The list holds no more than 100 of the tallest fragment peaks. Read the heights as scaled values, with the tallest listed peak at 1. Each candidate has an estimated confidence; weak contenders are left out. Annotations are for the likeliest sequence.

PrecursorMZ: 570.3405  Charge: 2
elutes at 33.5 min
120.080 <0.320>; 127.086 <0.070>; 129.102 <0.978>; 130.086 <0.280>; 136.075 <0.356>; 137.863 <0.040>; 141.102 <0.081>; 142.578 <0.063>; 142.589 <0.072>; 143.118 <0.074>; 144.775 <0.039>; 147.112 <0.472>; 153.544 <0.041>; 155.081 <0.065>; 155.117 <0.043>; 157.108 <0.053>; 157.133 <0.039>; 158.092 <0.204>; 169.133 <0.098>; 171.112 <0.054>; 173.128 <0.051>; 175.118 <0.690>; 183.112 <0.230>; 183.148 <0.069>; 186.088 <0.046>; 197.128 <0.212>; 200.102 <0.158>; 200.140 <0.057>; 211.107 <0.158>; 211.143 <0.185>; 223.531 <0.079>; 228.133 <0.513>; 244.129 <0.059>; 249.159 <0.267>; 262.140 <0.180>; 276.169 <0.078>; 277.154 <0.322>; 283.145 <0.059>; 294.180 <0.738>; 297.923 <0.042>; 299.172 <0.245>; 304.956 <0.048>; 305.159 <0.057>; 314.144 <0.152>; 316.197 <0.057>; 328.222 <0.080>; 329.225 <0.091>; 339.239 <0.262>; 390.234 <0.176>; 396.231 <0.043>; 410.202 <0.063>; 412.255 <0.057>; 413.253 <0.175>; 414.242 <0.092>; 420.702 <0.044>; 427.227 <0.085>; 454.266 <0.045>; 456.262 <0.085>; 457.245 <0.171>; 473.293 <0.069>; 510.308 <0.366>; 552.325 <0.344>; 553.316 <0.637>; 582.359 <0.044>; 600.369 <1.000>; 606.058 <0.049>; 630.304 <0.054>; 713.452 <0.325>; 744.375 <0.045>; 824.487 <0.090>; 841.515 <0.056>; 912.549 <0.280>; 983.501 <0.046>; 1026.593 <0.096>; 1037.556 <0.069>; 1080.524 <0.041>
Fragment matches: 129.102 = y1-H2O; 130.086 = y1-NH3; 147.112 = y1; 200.140 = a2; 211.107 = b2-NH3; 228.133 = b2; 244.129 = y2-H2O; 262.140 = y2; 299.172 = b3; 314.144 = internal NAQ; 339.239 = internal PLK; 390.234 = y3; 410.202 = b4-NH3; 412.255 = y7-H2O++; 427.227 = b4; 454.266 = internal PLKD; 582.359 = y5-H2O; 600.369 = y5; 713.452 = y6; 824.487 = y7-NH3; 841.515 = y7; 912.549 = y8; 1026.593 = y9
Best candidate: INAQLPLKDK (prob. 99%)
Matched intensity: 43%; Backbone bonds with an ion: 8 of 9; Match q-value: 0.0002; Taxon: Mus musculus; Measured neutral mass: 1138.666 Da; Stretches of unproven order: P6-L7

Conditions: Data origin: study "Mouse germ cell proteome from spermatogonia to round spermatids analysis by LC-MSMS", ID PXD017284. This one is from Mus musculus. Recorded for this sample: material: male germ cells; fraction: fraction 4. Enzyme: trypsin. Note that the data were acquired on Q Exactive HF with HCD fragmentation.